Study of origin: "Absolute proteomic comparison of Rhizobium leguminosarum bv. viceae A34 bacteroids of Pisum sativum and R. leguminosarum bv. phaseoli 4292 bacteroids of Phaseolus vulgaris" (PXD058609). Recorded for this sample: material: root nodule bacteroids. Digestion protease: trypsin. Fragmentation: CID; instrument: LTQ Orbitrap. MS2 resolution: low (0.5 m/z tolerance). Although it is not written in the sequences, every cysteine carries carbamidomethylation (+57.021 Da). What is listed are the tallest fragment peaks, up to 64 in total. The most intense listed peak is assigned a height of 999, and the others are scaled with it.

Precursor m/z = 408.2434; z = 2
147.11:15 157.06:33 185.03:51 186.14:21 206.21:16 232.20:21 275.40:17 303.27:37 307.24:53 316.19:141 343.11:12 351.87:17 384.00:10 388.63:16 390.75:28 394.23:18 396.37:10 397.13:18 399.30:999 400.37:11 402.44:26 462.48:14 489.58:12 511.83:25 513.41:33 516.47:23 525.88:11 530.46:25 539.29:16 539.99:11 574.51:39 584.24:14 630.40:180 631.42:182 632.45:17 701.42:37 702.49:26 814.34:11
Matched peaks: 232.20 -> y2+ +GR, 303.27 -> y3+ +A, 402.44 -> y4+ +V, 530.46 -> y5+ +Q, 631.42 -> y6+ +T, 316.19 -> y6++, 307.24 -> y6-H2O++, 399.30 -> precursor-H2O++, 632.45 -> y6+ isotope
Best candidate: LATQVAGR
Match probability: 99%
Could also be: none
Modifications: none | Precursor mass error: +7.5 ppm | Backbone bonds with an ion: 5 of 7 | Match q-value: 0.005 | Neutral mass: 814.472 Da | Residues the ladder does not order: L1-A2, G7-R8